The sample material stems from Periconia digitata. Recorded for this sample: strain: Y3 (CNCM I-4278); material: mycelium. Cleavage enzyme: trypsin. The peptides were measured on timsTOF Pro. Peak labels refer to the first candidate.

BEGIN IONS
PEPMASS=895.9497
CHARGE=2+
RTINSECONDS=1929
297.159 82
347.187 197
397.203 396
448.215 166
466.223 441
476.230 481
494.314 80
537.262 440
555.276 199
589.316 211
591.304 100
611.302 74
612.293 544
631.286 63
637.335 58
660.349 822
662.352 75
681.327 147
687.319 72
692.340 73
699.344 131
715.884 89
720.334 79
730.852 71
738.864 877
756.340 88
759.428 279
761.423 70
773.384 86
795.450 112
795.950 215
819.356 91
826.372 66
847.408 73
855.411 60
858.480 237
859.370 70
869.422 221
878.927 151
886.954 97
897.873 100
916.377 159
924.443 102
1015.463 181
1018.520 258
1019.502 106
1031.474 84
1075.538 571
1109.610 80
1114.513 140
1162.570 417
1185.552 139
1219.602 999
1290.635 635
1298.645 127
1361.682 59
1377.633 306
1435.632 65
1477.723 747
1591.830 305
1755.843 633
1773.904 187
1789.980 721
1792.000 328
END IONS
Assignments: 347.187 (y3 +AEK) | 476.230 (y4 +E) | 589.316 (y5 +L) | 660.349 (y6 +A) | 759.428 (y7 +V) | 858.480 (y8 +V) | 1018.520 (y9 +C(+57.02)) | 1075.538 (y10 +G) | 1162.570 (y11 +S) | 1219.602 (y12 +G) | 1290.635 (y13 +A) | 1377.633 (y14 +S) | 1591.830 (y16 +IT) | 773.384 (b9) | 730.852 (y15-H2O++) | 397.203 (b4-NH3) | 555.276 (b6-NH3) | 611.302 (b7-H2O) | 612.293 (b7-NH3) | 699.344 (b8-NH3) | 756.340 (b9-NH3) | 916.377 (b10-NH3) | 1015.463 (b11-NH3) | 1114.513 (b12-NH3) | 1185.552 (b13-NH3) | 1298.645 (b14-NH3) | 886.954 (precursor-H2O++)
Interpretation: QAITSAGSGC(+57.02)VVALEAEK
Confidence: 99%
Runners-up: none found
Mods: carbamidomethylation on C10
Chemical formula: C74H127N21O28S
Bonds covered: 13 of 17
Neutral mass: 1789.885 Da